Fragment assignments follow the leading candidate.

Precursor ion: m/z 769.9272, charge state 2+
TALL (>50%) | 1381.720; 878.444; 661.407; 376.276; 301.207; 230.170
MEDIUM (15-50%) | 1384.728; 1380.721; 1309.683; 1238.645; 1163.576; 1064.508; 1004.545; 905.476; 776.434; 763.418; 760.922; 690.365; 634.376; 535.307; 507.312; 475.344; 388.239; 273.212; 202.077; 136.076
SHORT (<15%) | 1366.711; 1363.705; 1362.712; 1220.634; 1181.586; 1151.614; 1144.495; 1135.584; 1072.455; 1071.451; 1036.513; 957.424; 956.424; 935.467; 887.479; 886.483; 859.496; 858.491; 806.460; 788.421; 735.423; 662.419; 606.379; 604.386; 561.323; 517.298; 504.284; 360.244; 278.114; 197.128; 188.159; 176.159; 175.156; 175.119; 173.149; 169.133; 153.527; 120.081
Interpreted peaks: 376.276 y1 | 475.344 y2 | 604.386 y3 | 661.407 y4 | 776.434 y5 | 905.476 y6 | 1004.545 y7 | 1151.614 y8 | 1238.645 y9 | 301.207 b1 | 388.239 b2 | 535.307 b3 | 634.376 b4 | 763.418 b5 | 878.444 b6 | 935.467 b7 | 1064.508 b8 | 1163.576 b9 | 1220.634 y9-H2O | 517.298 b3-H2O | 273.212 a1 | 360.244 a2 | 507.312 a3 | 606.379 a4 | 735.423 a5 | 1036.513 a8 | 1135.584 a9 | 760.922 prec-H2O^2 | 120.081 immonium F | 230.170 cleaved tag
Best hit: (tmt)-ASFVEN(deam)GEVK(tmt) (high)
Formula: C63[13C]8H113N13[15N]2O22; Theoretical neutral mass: 1537.8394 Da; Intensity explained: 69%; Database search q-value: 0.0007; Neutral mass: 1537.840 Da; Order not shown by the fragments: none

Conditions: Sample from Chryseobacterium sp. P567. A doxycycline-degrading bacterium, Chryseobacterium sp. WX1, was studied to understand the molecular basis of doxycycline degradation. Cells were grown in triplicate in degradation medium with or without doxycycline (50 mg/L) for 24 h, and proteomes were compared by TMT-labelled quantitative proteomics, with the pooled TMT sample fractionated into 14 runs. The sample: strain: WX1; material: cells; time: 24 h; medium: doxycycline degradation medium. Cleavage enzyme: trypsin. Acquisition details: instrument Orbitrap Exploris 480, fragmentation HCD.